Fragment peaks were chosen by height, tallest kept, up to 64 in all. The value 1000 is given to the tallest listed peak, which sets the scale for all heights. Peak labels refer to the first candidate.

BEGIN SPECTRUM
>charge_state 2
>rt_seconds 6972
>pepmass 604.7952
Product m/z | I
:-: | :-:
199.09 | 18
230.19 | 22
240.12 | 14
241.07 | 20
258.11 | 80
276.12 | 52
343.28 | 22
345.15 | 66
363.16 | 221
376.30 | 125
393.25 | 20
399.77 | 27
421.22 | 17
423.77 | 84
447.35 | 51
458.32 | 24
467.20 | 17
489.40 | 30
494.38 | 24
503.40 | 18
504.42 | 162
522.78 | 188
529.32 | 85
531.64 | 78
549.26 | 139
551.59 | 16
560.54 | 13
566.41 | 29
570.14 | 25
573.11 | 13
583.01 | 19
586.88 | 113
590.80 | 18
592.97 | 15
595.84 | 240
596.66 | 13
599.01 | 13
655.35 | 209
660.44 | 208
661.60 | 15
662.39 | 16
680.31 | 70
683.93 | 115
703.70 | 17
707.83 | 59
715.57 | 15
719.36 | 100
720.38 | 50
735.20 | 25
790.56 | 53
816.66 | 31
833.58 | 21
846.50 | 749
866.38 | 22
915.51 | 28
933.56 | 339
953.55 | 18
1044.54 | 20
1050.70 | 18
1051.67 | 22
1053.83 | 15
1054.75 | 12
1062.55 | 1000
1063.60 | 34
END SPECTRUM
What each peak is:
1062.55,b7
846.50,b5
933.56,b6
595.84,p-H2O^2
363.16,y3
660.44,b4
549.26,y4
529.32,b3
258.11,y2-H2O
680.31,y5
345.15,y3-H2O
276.12,y2
1063.60,b7 M+1
915.51,b6-H2O
343.28,b1
866.38,y7
1044.54,b7-H2O
661.60,b4 M+1
Putative peptide: (tmt)-LGEMWSEQ
Estimated probability: 99%
Close rivals: none in contention
Molecular formula: C50[13C]4H82N11[15N]O17S
Calculated monoisotopic mass: 1207.5746 Da
Explained intensity: 63%
Cleavages seen: 6 of 7
Protein's organism: Homo sapiens
Neutral mass: 1207.576 Da

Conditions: Derived from Homo sapiens. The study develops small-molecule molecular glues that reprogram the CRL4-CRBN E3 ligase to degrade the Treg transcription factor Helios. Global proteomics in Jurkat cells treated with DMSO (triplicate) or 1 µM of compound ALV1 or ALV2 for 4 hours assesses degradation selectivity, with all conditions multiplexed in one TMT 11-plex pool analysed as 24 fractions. Recorded for this sample: run type: fraction series; strain: Jurkat; material: cells; health: T-cell acute lymphoblastic leukemia cell line; time: 4 hours; tmt channels: vehicle (DMSO) x3, ALV1 1 µM, ALV2 1 µM; fraction: 9. Digestion: trypsin. Measured on Orbitrap Fusion Lumos (CID). MS2 resolution: low (0.5 m/z tolerance).